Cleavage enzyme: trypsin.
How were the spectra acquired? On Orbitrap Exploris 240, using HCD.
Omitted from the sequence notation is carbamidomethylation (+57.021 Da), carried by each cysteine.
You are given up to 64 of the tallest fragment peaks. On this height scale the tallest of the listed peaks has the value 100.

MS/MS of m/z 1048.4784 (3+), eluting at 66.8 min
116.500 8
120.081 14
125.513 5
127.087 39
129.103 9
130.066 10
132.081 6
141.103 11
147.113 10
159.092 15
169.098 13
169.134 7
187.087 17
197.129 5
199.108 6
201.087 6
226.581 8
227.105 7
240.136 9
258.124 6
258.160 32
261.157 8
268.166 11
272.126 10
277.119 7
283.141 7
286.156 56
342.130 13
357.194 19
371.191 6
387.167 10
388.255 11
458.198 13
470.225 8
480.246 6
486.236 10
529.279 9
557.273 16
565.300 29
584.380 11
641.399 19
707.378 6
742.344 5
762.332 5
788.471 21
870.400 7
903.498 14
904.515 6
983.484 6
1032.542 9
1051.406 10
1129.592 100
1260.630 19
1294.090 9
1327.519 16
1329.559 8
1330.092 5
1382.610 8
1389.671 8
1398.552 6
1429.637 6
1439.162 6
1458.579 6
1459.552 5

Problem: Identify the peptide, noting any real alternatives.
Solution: VWAEAPDEKYECEFEMPEDFGPVGAIK
ID confidence: secure

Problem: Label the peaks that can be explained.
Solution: imm(F) (120.081) | y1-H2O (129.103) | internal-AP-CO (141.103) | y1 (147.113) | imm(W) (159.092) | internal-AP (169.098) | internal-PV-CO (169.134) | internal-PV (197.129) | internal-PE-CO (199.108) | internal-AE (201.087) | internal-PE (227.105) | internal-WA (258.124) | a2 (258.160) | internal-AEA (272.126) | internal-EF (277.119) | b2 (286.156) | internal-PDE (342.130) | b3 (357.194) | internal-WAE (387.167) | y4 (388.255) | internal-PDEK (470.225) | b4 (486.236) | a5 (529.279) | b5 (557.273) | y11++ (565.300) | y6 (584.380) | y7 (641.399) | internal-PDEKYE (762.332) | y8 (788.471) | y9 (903.498) | y10 (1032.542) | y11 (1129.592) | y12 (1260.630) | y13 (1389.671) | y25++ (1429.637)

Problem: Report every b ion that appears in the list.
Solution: b2, b3, b4 and b5.

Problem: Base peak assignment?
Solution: m/z 1129.592 = y11; the last 11 residues (PEDFGPVGAIK), charge 1+.

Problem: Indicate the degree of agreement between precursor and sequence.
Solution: Calculation gives m/z 1048.4719, hence an error of +6.2 ppm.

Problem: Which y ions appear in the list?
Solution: y1, y4, y6, y7, y8, y9, y10, y11, y12, y13 and y25.